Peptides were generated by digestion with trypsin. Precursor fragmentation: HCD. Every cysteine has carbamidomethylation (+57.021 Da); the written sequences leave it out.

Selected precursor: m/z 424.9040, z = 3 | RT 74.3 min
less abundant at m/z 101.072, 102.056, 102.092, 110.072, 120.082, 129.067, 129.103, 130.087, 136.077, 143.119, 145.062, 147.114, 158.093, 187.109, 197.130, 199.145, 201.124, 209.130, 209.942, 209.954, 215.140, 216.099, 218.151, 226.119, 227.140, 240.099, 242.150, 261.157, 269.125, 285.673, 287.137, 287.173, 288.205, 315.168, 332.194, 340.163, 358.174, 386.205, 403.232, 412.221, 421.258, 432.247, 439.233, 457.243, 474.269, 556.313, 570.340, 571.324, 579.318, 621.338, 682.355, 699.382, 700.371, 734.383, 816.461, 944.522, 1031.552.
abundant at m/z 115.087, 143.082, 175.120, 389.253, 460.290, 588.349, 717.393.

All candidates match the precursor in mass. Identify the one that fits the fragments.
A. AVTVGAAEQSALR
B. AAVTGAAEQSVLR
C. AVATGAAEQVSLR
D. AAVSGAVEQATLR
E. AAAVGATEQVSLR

AAVSGAVEQATLR, labeled D.

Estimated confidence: 99%
Labelled peaks:
588.349: y5
460.290: y4
717.393: y6
143.082: b2
389.253: y3
175.120: y1
115.087: a2
102.056: imm E
457.243: b6
216.099: int SGA
571.324: y5-NH3
315.168: int AVSG
699.382: y6-H2O
816.461: y7
288.205: y2
101.072: imm Q
386.205: b5
944.522: y9
439.233: b6-H2O
285.673: y5-H2O^2+
197.130: int TL-H2O
700.371: y6-NH3
570.340: y5-H2O
129.067: int GA
215.140: int TL
187.109: int VS
145.062: int SG
556.313: b7
242.150: b3
1031.552: y10
158.093: y1-NH3